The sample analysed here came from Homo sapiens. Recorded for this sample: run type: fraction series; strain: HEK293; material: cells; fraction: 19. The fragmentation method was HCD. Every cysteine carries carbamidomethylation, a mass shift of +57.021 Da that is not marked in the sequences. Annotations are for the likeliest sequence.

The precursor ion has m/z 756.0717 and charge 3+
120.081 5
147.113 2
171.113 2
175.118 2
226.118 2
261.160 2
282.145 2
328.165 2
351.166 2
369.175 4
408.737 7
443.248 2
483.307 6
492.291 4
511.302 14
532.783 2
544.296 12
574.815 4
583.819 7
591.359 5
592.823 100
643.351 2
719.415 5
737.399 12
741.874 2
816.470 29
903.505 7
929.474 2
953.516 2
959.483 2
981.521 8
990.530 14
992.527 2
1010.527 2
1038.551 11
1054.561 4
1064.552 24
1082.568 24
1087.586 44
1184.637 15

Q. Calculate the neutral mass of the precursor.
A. 2265.193 Da. Working: subtract the proton mass 1.00728 from the m/z, then multiply by 3.

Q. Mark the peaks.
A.
imm. F	120.081
y1	175.118
int. PQ	226.118
b2	261.160
int. PPS	282.145
int. PPSS	369.175
y7^2	408.737
y8-H2O^2	443.248
a4	483.307
y4	492.291
b4	511.302
b9-H2O^2	532.783
y10^2	544.296
y11-H2O^2	583.819
y5	591.359
y11^2	592.823
y12^2	643.351
y6	719.415
b6	737.399
y7	816.470
y8	903.505
a8	953.516
b8	981.521
y9	990.530
a9	1054.561
b9-H2O	1064.552
b9	1082.568
y10	1087.586
y11	1184.637

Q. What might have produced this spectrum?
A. LFLHPEPFTPPSSPQVGFLR - 0.99